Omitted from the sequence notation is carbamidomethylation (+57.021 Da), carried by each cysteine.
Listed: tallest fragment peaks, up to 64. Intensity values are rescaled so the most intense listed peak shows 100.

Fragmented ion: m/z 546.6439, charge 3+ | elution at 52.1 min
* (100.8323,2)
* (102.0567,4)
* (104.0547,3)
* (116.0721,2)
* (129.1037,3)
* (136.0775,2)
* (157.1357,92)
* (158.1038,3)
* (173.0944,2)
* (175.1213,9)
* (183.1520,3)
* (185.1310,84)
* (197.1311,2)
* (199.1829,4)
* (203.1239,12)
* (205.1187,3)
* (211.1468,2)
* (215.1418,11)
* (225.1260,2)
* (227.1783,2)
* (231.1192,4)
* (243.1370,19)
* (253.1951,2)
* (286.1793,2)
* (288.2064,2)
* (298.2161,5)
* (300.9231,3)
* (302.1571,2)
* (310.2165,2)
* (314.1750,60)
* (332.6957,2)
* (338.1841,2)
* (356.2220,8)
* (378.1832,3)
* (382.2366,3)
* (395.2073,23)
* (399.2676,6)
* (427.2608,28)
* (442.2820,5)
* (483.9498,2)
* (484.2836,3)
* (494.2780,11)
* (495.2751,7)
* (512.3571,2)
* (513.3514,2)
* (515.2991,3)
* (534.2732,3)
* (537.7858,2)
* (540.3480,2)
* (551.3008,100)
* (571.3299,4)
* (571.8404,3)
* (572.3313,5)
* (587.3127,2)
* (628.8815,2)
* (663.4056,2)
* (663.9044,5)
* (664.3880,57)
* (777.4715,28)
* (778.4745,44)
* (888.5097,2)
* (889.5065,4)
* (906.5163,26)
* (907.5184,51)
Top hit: STPLALLM(+15.99)AEHPTLK
Chance of being right: 60%
Observed mass: 1636.910 Da
Interpreted peaks: y1-H2O 129.1037, Imm-M 104.0547

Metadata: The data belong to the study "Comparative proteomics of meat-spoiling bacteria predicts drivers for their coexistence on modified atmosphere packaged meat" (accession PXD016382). Conditions of this sample: material: bacterial cells; medium: meat simulation medium; time: exponential growth phase. Digestion protease: trypsin. Instrument: Q Exactive HF-X, HCD.